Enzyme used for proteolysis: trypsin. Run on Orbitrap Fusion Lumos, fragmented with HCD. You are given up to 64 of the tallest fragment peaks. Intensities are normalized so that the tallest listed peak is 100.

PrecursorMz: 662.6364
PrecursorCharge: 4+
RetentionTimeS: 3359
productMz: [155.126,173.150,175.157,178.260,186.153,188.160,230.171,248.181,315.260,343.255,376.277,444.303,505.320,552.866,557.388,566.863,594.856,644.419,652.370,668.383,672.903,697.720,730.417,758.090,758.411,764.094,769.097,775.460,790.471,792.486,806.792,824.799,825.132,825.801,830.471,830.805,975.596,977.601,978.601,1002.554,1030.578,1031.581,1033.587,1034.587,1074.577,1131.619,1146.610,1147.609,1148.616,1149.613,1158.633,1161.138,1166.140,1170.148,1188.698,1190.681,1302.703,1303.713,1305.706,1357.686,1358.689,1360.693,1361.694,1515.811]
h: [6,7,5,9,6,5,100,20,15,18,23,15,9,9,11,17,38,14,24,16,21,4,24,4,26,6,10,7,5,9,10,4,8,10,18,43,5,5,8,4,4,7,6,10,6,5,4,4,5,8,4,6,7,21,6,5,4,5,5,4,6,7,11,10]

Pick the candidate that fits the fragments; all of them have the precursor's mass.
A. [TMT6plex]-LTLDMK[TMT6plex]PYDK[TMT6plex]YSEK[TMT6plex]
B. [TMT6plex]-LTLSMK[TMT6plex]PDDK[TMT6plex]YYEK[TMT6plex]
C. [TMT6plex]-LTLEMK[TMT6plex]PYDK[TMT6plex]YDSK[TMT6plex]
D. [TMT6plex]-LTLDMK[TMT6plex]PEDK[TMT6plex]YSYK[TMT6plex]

B: [TMT6plex]-LTLSMK[TMT6plex]PDDK[TMT6plex]YYEK[TMT6plex]. Matched fragment ions of the b and y series: 8 for A, 20 for B, 7 for C and 7 for D.

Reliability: 99%
Peak annotations: y1 +K[TMT6plex] 376.277 | y2 +E 505.320 | y3 +Y 668.383 | y5 +K[TMT6plex]Y 1188.698 | y5^2 594.856 | y6^2 +D 652.370 | y8 +PD 1515.811 | y8^2 758.411 | y10^2 +MK[TMT6plex] 1002.554 | y11^3 +S 697.720 | y13^3 +TL 769.097 | b1 +[TMT6plex]-L 343.255 | b2 +T 444.303 | b3 +L 557.388 | b4 +S 644.419 | b5 +M 775.460 | b6^2 +K[TMT6plex] 566.863 | b8^2 +PD 672.903 | b9^2 +D 730.417 | b13^3 758.090 | a1 315.260 | intact tag 230.171